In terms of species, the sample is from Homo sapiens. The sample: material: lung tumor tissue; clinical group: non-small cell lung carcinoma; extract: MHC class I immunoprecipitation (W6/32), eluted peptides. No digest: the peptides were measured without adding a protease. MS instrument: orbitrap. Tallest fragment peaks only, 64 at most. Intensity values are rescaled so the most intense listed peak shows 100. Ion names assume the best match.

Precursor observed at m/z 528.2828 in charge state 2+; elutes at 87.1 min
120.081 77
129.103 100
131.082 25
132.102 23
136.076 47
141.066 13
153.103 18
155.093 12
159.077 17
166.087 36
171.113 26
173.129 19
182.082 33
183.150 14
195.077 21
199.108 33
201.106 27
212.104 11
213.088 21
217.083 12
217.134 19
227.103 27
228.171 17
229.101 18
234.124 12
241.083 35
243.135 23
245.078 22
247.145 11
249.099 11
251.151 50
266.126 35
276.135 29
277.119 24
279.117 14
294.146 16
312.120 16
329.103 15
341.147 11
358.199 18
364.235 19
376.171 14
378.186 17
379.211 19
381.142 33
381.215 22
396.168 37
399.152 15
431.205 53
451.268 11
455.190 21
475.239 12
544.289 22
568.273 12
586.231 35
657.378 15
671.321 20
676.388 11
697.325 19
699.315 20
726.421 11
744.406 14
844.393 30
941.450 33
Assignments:
| m/z | ion |
|---|---|
| 120.081 | imm F |
| 136.076 | imm Y |
| 171.113 | a2 |
| 182.082 | y1 |
| 199.108 | b2 |
| 381.215 | y3 |
| 726.421 | y6 |
Candidates:
- TPMFVVKAY (0.95)
Elemental formula: C51H78N10O12S; Precursor error: -1.0 ppm; Protein: Elongation factor 2 (EEF2, P13639); Residues: 779-787; Taxon: Homo sapiens; Precursor neutral mass: 1054.551 Da; Residues whose order the peaks leave open: T1-P2, F4-V6, K7-A8